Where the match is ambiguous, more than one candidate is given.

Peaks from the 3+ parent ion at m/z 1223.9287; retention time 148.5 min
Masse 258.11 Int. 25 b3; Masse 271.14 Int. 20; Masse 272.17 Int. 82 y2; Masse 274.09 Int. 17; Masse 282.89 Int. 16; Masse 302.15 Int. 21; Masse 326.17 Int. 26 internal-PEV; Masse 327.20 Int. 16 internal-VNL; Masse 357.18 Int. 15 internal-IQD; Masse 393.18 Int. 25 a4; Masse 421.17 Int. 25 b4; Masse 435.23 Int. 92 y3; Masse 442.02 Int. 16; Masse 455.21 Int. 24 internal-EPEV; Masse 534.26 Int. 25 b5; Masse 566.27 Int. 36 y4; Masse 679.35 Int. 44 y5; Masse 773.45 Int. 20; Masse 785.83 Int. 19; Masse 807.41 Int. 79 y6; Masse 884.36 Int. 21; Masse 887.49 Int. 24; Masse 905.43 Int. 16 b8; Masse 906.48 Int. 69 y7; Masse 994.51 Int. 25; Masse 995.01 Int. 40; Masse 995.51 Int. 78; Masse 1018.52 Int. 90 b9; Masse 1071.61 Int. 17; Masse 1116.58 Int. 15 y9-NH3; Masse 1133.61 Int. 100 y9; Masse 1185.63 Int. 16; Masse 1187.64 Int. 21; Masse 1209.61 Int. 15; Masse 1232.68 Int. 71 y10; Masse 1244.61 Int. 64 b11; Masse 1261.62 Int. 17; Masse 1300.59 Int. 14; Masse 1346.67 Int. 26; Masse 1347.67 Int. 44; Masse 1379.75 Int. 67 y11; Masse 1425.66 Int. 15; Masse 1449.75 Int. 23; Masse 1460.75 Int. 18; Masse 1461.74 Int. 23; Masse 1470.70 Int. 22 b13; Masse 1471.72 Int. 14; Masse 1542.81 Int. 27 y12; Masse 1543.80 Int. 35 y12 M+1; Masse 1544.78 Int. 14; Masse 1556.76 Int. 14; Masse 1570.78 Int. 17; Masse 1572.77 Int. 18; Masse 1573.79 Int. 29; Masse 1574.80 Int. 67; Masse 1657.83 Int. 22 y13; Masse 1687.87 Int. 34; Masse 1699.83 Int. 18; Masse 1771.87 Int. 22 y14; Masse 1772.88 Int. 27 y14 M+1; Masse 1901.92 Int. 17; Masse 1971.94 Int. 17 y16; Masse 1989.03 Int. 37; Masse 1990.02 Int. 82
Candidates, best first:
1. AADYIQDKLPEPEVEAENDYFVNLVQLMYPR 0.99
Mass error: -1.8 ppm; Matched intensity: 56%; Cleavages seen: 20 of 30; Taxon: Sparus aurata; Residues the ladder does not order: A1-D3, Q6-K8, P10-E11, P12-E13, V14-E15, A16-E17, N23-L24, P30-R31

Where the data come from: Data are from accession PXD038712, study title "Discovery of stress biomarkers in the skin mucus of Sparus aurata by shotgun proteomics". In terms of species, the sample is from Sparus aurata. Sample details: material: skin mucus; treatment: hypoxia. The proteins were cleaved with trypsin. The experiment used Q Exactive as its mass spectrometer.